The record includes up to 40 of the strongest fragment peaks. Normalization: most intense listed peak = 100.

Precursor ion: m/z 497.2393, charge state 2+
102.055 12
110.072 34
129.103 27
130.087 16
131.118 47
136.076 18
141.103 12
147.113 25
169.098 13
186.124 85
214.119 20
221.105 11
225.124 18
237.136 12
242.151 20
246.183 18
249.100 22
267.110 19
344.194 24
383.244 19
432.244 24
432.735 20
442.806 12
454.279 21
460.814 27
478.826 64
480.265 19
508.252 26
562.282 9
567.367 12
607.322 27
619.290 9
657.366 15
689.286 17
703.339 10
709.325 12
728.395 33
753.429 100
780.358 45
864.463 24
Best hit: NVASEMNTK
How sure: 0.90
Mods: none
Elemental formula: C39H68N12O16S
Calculated monoisotopic mass: 992.4597 Da
Precursor mass error: +4.4 ppm
Organism: Saccharomyces cerevisiae
Residues the ladder does not order: N1-V2, S4-T8
Peaks accounted for: immonium E = 102.055, y1-H2O = 129.103, y1-NH3 = 130.087, y1 = 147.113, a2 = 186.124, b2 = 214.119, y3-H2O = 344.194, y6 = 709.325, y7 = 780.358

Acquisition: Sample organism: Saccharomyces cerevisiae. Sample details: material: mitochondria; genotype: wild type; method: Orbitrap Exploris 480, DDA positive mode. The enzyme used for digestion was trypsin. Fragment ions were generated by HCD.